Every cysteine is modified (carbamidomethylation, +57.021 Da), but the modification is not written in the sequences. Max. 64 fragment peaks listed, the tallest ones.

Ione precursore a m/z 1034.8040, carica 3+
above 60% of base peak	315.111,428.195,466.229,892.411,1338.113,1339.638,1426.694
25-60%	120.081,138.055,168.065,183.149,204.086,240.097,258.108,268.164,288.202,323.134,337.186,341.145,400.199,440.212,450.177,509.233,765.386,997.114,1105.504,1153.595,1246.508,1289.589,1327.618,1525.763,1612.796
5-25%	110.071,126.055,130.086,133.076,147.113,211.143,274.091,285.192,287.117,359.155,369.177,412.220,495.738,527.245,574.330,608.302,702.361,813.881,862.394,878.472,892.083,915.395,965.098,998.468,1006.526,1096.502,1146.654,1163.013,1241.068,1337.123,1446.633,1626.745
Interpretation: LPGCPPGVDPMVSFPVALSCHCGPCQIK and a sodium ion in place of a proton (+21.982 Da), position not fixed by the fragments [toss-up, 40%]
Neutral mass: 3101.390 Da
Marked peaks:
147.113	y1
702.361	y6
862.394	y7
1246.508	y10
1626.745	y14
813.881	y14++
1163.013	y20++
1241.068	y22++
1289.589	y23++
1338.113	y24++
1446.633	y26++
997.114	y27+++
211.143	b2
268.164	b3
428.195	b4
915.395	b9
130.086	y1-NH3
183.149	a2
400.199	a4
315.111	int. PGC
110.071	imm H
120.081	imm F

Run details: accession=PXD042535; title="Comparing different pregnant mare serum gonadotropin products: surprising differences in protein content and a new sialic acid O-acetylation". Sample organism: Equus caballus. The study compares the protein composition and the site-specific N-glycosylation of four commercial pregnant mare serum gonadotropin (equine chorionic gonadotropin) products by proteomics. Each product is one run, analysed for protein identification and glycopeptides. Protease for the digest: trypsin. MS/MS acquired on Q Exactive.